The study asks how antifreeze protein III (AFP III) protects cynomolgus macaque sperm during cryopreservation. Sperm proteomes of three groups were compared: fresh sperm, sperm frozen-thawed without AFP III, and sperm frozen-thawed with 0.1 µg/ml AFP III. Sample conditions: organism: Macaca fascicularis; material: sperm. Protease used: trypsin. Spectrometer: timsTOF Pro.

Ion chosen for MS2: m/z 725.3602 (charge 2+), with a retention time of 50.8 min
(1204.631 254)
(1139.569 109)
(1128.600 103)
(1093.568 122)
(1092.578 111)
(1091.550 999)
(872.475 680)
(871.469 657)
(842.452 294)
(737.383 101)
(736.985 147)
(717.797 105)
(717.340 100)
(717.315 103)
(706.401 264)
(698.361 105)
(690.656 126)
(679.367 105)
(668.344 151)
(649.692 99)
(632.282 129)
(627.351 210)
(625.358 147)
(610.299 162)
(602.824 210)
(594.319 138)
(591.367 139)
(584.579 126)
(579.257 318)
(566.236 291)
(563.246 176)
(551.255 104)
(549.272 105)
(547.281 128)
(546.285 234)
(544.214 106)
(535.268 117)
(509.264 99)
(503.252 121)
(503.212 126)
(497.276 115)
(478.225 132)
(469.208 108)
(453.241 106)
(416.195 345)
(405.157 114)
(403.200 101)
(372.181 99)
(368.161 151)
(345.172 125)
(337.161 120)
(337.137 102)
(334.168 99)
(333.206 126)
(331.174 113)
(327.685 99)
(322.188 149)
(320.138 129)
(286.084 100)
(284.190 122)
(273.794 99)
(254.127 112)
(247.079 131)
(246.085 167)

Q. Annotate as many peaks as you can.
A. {"y5": 627.351, "y7": 871.469, "y9": 1091.550, "y9^2+": 546.285, "y10": 1204.631, "y10^2+": 602.824, "y11^2+": 668.344, "b2": 246.085, "b4": 416.195, "b5": 579.257, "y6-18": 706.401, "y8-17^2+": 509.264, "y10-17^2+": 594.319, "a3": 331.174, "internal-GYF": 368.161, "internal-TTIH": 453.241, "y7 13C": 872.475}

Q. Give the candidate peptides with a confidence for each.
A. NMLGYFPTTIHR
ID confidence: 99%
Alternatives: n/a

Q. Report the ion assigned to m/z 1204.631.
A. For m/z 1204.631, the assignment is y10: the last 10 residues (LGYFPTTIHR), charge 1+.

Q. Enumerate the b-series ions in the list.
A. b2, b4 and b5.

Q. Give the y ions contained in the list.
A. y5, y7, y9, y10 and y11.